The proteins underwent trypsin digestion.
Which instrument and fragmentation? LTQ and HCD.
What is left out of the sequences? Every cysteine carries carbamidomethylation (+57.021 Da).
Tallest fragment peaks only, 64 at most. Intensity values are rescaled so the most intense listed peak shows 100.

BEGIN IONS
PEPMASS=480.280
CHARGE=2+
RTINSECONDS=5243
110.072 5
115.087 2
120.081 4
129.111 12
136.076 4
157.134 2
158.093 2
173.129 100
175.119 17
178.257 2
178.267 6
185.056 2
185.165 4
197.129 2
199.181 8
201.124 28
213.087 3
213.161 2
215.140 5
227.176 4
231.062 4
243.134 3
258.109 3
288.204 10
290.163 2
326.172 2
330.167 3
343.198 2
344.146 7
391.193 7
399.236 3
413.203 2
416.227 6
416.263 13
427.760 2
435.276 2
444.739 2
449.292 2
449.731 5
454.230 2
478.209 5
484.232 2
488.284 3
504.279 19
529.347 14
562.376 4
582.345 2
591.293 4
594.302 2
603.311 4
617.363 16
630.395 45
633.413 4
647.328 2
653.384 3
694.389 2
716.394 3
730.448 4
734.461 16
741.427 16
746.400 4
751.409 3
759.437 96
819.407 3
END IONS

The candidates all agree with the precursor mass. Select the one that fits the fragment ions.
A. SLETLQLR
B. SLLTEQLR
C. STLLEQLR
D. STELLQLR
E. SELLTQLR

It is A, SLETLQLR. Matching the b and y ions to the spectrum gives 8 for A, 5 for B, 3 for C, 4 for D and 5 for E.

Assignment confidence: 99%
Matched peaks: 158.093 -> y1-NH3, 173.129 -> a2, 175.119 -> y1, 197.129 -> int. TL-H2O, 201.124 -> b2, 215.140 -> int. TL, 243.134 -> int. LE, 288.204 -> y2, 330.167 -> b3, 343.198 -> int. TLQ, 399.236 -> y3-NH3, 413.203 -> b4-H2O, 416.263 -> y3, 427.760 -> y7-H2O++, 529.347 -> y4, 630.395 -> y5, 741.427 -> y6-H2O, 759.437 -> y6